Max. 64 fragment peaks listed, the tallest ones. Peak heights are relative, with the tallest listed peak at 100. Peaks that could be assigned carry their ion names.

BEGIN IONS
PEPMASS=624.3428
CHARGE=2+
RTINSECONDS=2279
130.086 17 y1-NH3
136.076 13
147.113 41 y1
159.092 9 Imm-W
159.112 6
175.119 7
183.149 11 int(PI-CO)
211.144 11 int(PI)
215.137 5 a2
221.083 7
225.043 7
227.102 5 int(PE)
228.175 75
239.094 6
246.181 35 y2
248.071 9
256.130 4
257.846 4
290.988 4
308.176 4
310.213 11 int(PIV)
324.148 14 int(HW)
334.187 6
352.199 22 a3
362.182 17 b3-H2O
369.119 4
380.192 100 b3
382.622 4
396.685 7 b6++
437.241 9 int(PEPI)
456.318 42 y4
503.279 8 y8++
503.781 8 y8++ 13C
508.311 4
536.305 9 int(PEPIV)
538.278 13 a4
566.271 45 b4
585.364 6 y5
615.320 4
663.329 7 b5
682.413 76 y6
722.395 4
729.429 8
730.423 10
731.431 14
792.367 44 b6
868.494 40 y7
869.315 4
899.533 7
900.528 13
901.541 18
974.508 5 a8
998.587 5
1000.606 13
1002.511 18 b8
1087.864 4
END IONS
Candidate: (+27.99)-ITHWPEPIVK [good, 85%] / IT(+27.99)HWPEPIVK [speculative, 5%]
Calculated mass: 1246.6710 Da
Matched intensity: 70%
Bond coverage: 7 of 9
From protein: Phosphatidylethanolamine binding protein 4 (PEBP4, A0A9L0T910)
Location: 180-189
Species: Equus caballus
Observed mass: 1246.671 Da

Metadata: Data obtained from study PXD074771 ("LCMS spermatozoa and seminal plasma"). Sample species: Equus caballus. The sample: material: spermatozoa (semen pellet). Enzyme used for proteolysis: trypsin. Note that the data were acquired on Q Exactive HF with HCD fragmentation.